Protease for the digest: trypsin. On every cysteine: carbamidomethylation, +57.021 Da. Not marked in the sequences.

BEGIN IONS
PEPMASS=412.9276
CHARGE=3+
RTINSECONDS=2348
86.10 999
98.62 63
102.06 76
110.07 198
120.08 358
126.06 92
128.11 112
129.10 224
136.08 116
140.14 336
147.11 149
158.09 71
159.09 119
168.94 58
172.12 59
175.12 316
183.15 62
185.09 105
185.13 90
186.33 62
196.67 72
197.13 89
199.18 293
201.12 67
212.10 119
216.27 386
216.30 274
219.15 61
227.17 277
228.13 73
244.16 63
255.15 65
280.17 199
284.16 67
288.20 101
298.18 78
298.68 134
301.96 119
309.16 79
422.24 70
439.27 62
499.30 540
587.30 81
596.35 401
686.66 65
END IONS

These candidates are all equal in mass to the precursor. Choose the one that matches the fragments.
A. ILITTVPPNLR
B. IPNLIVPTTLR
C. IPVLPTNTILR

A, ILITTVPPNLR.

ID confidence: 0.99
Assignments: {"86.10": "imm. L/I", "158.09": "y1-NH3", "175.12": "y1", "197.13": "VP internal", "199.18": "a2", "201.12": "TV internal", "212.10": "PN internal", "227.17": "b2", "228.13": "NL internal", "280.17": "TVP-H2O internal", "288.20": "y2", "298.18": "TVP internal", "298.68": "y5++", "309.16": "PPN internal", "422.24": "PPNL internal", "499.30": "y4", "596.35": "y5"}